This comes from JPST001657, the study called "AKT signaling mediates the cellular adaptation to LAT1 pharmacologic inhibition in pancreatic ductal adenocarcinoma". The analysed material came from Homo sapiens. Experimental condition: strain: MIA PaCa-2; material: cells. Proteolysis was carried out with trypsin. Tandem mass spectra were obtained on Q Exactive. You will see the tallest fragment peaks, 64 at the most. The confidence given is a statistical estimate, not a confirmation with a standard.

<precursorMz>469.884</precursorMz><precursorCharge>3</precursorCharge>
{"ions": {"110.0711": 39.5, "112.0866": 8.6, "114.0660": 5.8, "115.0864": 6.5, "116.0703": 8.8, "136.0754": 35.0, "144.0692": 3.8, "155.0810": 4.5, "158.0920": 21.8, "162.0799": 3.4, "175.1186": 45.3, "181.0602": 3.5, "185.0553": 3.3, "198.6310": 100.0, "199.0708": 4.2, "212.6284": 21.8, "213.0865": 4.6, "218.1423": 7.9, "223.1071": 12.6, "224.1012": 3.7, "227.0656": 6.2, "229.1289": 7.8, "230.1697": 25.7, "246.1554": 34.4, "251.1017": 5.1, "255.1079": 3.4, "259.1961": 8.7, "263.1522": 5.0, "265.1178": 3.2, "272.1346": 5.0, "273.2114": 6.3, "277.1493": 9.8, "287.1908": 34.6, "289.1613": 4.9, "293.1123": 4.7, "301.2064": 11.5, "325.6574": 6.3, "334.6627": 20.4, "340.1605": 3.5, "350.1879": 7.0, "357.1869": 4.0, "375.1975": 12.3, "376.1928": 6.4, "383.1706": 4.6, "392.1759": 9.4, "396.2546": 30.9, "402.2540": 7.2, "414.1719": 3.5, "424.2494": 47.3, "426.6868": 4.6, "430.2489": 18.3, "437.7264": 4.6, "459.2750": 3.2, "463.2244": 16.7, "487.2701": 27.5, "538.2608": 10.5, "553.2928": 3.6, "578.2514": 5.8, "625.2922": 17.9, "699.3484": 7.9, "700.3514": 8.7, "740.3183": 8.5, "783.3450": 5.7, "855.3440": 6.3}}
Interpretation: (+229.16)-GHEDDSYEAR
Estimated confidence: confident, 99%
Mods: a TMT 6/10/11-plex tag on the N-terminus
Theoretical neutral mass: 1406.6265 Da
Bonds covered: 9 of 9
Protein: Activity-dependent neuroprotector homeobox protein (ADNP, Q9H2P0)
Residues: 758-767
Measured neutral mass: 1406.630 Da
Residues whose order the peaks leave open: none
Identified fragments:
110.0711,imm(H)
112.0866,imm(R-NH3)
136.0754,imm(Y)
158.0920,y1-NH3+
175.1186,y1+
212.6284,b2++
223.1071,int(SY-CO)
229.1289,y2-NH3+
230.1697,tag ion
246.1554,y2+
251.1017,int(SY)
259.1961,a1+
265.1178,int(YE-CO)
277.1493,b3++
287.1908,b1+
293.1123,int(YE)
325.6574,b4-H2O++
334.6627,b4++
357.1869,y3-H2O+
375.1975,y3+
383.1706,b5-H2O++
392.1759,b5++
396.2546,a2+
424.2494,b2+
426.6868,b6-H2O++
538.2608,y4+
553.2928,b3+
625.2922,y5+
740.3183,y6+
783.3450,b5+
855.3440,y7+